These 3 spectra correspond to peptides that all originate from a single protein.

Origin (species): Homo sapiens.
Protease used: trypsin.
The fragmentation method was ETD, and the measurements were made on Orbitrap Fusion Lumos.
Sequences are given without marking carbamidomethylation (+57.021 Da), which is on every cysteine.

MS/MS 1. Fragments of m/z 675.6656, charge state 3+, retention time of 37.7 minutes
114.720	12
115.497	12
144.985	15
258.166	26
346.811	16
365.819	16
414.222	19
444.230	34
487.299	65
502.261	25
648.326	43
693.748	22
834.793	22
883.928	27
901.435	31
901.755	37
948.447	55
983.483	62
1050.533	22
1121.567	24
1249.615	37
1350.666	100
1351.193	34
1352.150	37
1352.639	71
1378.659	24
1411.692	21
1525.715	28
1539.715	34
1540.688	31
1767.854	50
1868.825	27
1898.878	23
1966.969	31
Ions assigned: z2 +VR (258.166); z4 +AD (444.230); z6 +FG (648.326); z13 (1539.715); z15 2+ +AR (883.928); z16 2+ +E (948.447); c4 (487.299); c8 (1050.533); c9 +A (1121.567); c10 +Q (1249.615); c11 +E (1378.659); c12 +F (1525.715); z5+H (502.261)
Best match: LEAREYRDAQEFGADVR [99%]

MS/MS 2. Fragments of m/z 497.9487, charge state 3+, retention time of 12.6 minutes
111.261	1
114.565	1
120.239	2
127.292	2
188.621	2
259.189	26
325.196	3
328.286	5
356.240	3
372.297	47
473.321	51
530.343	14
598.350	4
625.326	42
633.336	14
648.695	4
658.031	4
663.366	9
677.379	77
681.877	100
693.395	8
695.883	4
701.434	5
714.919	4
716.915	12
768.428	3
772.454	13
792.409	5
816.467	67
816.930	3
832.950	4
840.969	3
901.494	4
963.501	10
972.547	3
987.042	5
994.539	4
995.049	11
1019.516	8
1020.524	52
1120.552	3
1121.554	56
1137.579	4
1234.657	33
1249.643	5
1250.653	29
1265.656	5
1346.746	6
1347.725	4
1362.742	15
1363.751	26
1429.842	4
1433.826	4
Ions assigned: y6 (693.395); y11 (1265.656); z2 +KK (259.189); z4 +TI (473.321); z5 +G (530.343); z6 +M(ox) (677.379); z7 +D (792.409); z11 (1249.643); z11 2+ (625.326); c3 +IIK (372.297); c6 +TPM (701.434); c7 +D (816.467); c8 +M(ox) (963.501); c9 +G (1020.524); c11 +TI (1234.657); c12 +K (1362.742); c12 2+ (681.877); z11+H (1250.653); c9-H (1019.516)
Best match: IIKTPMDM(ox)GTIKK [99%]

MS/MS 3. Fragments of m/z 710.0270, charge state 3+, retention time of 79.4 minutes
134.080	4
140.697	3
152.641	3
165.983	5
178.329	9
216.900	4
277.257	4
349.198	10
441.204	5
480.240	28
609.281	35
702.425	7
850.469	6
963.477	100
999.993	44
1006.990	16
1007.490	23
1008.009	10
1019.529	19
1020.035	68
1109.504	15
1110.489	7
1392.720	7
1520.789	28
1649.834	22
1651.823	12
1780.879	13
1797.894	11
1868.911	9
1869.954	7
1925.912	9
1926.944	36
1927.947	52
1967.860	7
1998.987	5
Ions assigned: z3 +FAK (349.198); z4 +M (480.240); z5 +E (609.281); z7 +LK (850.469); z16 (1925.912); z16 2+ (963.477); z17 2+ +S (1006.990); c6 (702.425); c9 +CCS (1109.504); c12 +GIL (1392.720); c13 +K (1520.789); c14 +E (1649.834); c15 +M (1780.879); c16 +F (1927.947); c17 +A (1998.987); c17 2+ (999.993); z15+H (1797.894); z16+H (1926.944); z17 2+ M+1 (1007.490)
Best match: VSEQLKCCSGILKEMFAK [99%]

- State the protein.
  Bromodomain-containing protein 4 (BRD4, O60885).

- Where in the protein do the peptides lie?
  IIKTPMDMGTIKK (100-112), VSEQLKCCSGILKEMFAK (350-367), LEAREYRDAQEFGADVR (407-423).

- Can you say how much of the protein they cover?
  Of 1362 residues, they cover 48 (4%).